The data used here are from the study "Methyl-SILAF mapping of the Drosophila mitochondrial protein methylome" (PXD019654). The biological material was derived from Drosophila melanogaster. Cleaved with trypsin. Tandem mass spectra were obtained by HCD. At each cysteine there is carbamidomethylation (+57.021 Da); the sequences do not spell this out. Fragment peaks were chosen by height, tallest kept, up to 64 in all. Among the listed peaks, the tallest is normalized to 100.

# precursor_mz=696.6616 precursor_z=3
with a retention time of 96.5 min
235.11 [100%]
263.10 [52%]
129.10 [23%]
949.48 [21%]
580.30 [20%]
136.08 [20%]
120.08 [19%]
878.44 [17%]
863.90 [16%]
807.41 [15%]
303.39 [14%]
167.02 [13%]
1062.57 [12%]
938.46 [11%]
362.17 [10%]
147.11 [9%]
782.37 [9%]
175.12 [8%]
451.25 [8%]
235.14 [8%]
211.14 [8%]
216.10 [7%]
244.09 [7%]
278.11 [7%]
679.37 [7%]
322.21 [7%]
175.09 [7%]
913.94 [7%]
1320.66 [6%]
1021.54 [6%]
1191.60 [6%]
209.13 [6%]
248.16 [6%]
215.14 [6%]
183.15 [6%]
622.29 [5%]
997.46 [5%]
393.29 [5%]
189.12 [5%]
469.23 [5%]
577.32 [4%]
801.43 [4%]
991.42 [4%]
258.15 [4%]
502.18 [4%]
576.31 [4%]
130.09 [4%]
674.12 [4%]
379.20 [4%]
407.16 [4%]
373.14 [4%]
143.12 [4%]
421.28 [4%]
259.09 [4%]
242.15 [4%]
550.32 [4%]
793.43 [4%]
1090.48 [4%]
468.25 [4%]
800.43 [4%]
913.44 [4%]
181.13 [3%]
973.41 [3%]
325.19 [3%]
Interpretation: DFVYNEEELAAGKNEMTK
Match confidence: near certain
Modified residues: none; Chemical formula: C90H138N22O33S; Precursor error: +5.4 ppm; Intensity explained: 65%; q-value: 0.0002; Protein: V-type proton ATPase subunit C (Vha44, Q9V7N5); Residues: 699-716; Taxon: Drosophila melanogaster; Measured neutral mass: 2086.963 Da
Fragment annotation: Imm-F (120.08) | y1-H2O (129.10) | y1-NH3 (130.09) | Imm-Y (136.08) | y1 (147.11) | int. NE-CO (216.10) | a2 (235.11) | int. NE (244.09) | y2 (248.16) | int. EE (259.09) | b2 (263.10) | int. YN (278.11) | b3 (362.17) | int. NEE (373.14) | y3 (379.20) | int. YNE (407.16) | int. NEEE (502.18) | y5 (622.29) | y14(2+) (782.37) | y7 (807.41) | y15(2+) (863.90) | y8 (878.44) | y16(2+) (913.44) | y16(2+) iso1 (913.94) | y9 (949.48) | y10 (1062.57) | y11 (1191.60) | y12 (1320.66)